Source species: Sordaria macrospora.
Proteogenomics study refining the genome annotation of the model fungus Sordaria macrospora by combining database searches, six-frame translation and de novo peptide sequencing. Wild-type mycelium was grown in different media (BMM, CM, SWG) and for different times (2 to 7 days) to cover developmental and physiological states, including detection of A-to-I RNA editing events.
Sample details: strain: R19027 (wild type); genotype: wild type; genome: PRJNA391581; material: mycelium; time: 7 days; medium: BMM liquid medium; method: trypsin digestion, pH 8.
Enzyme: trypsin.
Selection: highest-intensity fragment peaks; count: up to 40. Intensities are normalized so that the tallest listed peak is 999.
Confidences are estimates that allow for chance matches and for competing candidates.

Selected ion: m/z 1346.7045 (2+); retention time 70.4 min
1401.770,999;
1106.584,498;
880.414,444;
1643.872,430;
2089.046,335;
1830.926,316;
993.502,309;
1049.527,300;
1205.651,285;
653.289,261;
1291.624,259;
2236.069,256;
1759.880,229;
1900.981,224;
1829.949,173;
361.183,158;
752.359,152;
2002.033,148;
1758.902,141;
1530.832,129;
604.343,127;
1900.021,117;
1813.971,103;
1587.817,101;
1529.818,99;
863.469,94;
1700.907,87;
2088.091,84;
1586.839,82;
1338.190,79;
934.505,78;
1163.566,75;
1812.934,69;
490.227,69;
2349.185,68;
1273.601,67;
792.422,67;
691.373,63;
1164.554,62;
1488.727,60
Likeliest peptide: KSQIFSTAADNQPVVLIQVYEGER, probability 99%
Modifications: none | Calculated monoisotopic mass: 2691.3868 Da | Share of listed intensity explained: 82% | Cleavages seen: 17 of 23 | Order not shown by the fragments: K1-Q3, I4-F5, P13-V14, G22-R24
Marked peaks:
- 361.183: y3
- 490.227: y4
- 604.343: b5
- 653.289: y5
- 691.373: b6
- 752.359: y6
- 792.422: b7
- 863.469: b8
- 880.414: y7
- 934.505: b9
- 993.502: y8
- 1049.527: b10
- 1106.584: y9
- 1163.566: b11
- 1205.651: y10
- 1273.601: b12-H2O
- 1291.624: b12
- 1338.190: p-NH3²⁺
- 1401.770: y12
- 1529.818: y13
- 1530.832: y13 isotope
- 1586.839: b15
- 1643.872: y14
- 1758.902: y15
- 1812.934: y16-NH3
- 1829.949: y16
- 1900.981: y17
- 2002.033: y18
- 2089.046: y19
- 2349.185: y21